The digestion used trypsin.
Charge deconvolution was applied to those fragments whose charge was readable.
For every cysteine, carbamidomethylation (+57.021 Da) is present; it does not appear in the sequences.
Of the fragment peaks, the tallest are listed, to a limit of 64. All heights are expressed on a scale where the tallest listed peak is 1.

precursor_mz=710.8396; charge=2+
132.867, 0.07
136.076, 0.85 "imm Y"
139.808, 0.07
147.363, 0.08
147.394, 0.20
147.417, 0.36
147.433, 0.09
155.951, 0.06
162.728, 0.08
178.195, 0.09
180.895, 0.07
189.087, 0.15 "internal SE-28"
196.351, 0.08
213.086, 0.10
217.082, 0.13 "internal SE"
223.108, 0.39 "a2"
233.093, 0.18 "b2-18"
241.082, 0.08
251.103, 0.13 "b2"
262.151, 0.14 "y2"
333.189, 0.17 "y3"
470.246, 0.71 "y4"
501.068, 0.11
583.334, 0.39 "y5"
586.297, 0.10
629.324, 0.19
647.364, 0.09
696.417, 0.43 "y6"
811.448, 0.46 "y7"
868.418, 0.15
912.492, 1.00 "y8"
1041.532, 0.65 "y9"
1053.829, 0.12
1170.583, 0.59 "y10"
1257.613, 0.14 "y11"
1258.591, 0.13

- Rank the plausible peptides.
  1. YSEETDLLHASR [confident, 99%]

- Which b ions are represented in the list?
  b2.

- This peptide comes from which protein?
  UDP-N-acetylglucosamine--dolichyl-phosphate N-acetylglucosaminephosphotransferase (SFRICE_008308, A0A2H1V2K3, Spodoptera frugiperda), residues 298 to 309; the same sequence is also encoded elsewhere (other genes: 2).